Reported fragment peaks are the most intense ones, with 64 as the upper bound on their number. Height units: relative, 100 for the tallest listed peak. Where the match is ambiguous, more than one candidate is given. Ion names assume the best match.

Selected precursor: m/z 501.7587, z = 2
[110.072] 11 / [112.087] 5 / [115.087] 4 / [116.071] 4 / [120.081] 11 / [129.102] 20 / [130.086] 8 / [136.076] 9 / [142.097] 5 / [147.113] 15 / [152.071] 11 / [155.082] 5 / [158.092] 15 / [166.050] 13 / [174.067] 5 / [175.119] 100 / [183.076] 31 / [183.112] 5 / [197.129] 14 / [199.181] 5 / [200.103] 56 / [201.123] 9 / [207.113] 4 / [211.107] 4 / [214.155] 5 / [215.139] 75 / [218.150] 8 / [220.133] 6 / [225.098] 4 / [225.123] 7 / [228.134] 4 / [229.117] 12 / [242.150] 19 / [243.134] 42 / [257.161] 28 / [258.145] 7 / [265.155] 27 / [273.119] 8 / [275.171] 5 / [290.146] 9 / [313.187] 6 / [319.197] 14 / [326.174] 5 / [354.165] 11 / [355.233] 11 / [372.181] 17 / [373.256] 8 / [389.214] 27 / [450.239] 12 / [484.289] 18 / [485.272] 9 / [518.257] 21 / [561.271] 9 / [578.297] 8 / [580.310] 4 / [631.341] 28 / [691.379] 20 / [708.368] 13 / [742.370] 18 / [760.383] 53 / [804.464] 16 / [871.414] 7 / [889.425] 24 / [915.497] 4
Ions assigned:
* 175.119 = y1
* 290.146 = y2
* 389.214 = y3
* 518.257 = y4
* 631.341 = y5
* 760.383 = y6
* 889.425 = y7
* 243.134 = b2
* 158.092 = y1-17
* 273.119 = y2-17
* 742.370 = y6-18
* 871.414 = y7-18
* 225.123 = b2-18
* 354.165 = b3-18
* 215.139 = a2
* 201.123 = int. EV-28
* 211.107 = int. EV-18
* 229.117 = int. EV
* 112.087 = imm(R-17)
Match: LEELEVDR (firm)
Mods: none | Theoretical neutral mass: 1001.5029 Da | Error: -0.1 ppm | Explained intensity: 48% | Bond coverage: 7 of 7 | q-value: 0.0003 | Order not fixed by the main ion series: none

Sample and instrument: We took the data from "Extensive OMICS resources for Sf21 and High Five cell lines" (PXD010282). Species listed for the study: Spodoptera frugiperda and Trichoplusia ni. The sample: strain: Sf21; material: cells; extract: tryptic peptides, high pH reversed-phase prefractionated; method: MaxQuant Andromeda peak list, HCD FTMS. The proteins had been digested by trypsin. Fragment m/z values are singly charged equivalents where a charge could be assigned, and as recorded otherwise.